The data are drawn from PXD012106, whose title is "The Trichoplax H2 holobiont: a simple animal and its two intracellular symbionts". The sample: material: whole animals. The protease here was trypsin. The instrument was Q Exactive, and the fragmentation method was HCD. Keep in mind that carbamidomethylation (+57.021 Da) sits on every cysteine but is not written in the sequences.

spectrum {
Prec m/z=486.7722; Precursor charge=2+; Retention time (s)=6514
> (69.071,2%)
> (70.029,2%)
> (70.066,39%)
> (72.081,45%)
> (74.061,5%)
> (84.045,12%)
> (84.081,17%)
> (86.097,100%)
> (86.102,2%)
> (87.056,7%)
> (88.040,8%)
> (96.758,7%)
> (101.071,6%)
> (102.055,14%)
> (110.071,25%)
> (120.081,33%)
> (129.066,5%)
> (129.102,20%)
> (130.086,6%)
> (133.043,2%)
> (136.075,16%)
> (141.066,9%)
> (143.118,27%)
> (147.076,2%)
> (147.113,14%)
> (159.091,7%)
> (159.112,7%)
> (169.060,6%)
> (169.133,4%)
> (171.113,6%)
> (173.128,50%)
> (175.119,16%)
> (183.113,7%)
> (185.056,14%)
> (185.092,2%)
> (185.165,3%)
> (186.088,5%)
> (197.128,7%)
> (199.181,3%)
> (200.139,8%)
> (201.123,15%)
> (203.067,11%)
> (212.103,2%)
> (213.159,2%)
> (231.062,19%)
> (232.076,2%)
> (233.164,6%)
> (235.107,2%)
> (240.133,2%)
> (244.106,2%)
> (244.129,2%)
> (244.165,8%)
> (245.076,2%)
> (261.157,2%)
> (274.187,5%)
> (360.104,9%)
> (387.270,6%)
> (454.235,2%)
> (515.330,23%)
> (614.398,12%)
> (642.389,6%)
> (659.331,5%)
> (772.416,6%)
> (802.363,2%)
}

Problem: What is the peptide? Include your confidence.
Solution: SIIDVNSPK, firm, 99%

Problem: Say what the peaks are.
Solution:
86.10 → imm(L/I)
173.13 → a(2)
72.08 → imm(V)
70.07 → imm(P)
129.10 → y(1)-H2O
84.08 → imm(K-NH3)
201.12 → b(2)
147.11 → y(1)
88.04 → imm(D)
244.17 → y(2)
183.11 → b(2)-H2O
87.06 → imm(N)
772.42 → y(7)
130.09 → y(1)-NH3
659.33 → y(6)
185.09 → int SP
Probably mixed in: DDEVQIVR [z=2] - y(1) 175.12, b(2) 231.06, y(2) 274.19, b(3) 360.10, y(3) 387.27, y(4) 515.33, y(5) 614.40